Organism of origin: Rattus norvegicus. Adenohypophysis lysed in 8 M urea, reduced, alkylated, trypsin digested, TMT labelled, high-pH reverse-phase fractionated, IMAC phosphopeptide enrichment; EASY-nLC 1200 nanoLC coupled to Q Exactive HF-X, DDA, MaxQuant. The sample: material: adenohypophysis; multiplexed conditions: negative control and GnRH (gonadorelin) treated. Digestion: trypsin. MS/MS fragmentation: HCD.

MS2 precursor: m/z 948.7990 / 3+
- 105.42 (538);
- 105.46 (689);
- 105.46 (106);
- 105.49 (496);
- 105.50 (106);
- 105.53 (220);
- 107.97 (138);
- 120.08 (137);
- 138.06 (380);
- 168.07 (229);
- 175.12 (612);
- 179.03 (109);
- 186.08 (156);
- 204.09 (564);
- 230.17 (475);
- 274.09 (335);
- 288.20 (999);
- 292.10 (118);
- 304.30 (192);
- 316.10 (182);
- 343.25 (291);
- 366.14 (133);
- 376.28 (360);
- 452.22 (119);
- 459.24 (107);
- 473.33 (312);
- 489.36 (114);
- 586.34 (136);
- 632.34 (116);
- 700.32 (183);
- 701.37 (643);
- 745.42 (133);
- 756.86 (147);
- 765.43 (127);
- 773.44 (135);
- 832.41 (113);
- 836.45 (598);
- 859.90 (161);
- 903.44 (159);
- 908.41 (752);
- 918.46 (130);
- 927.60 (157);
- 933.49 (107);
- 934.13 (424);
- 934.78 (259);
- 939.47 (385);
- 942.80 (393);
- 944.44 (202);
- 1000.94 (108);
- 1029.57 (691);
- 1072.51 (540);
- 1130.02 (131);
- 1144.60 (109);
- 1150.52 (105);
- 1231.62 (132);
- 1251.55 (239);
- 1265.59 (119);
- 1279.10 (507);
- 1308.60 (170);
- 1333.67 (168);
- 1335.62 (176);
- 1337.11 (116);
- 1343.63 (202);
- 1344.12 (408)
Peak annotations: none
Candidate: no confident match
Neutral mass: 2843.375 Da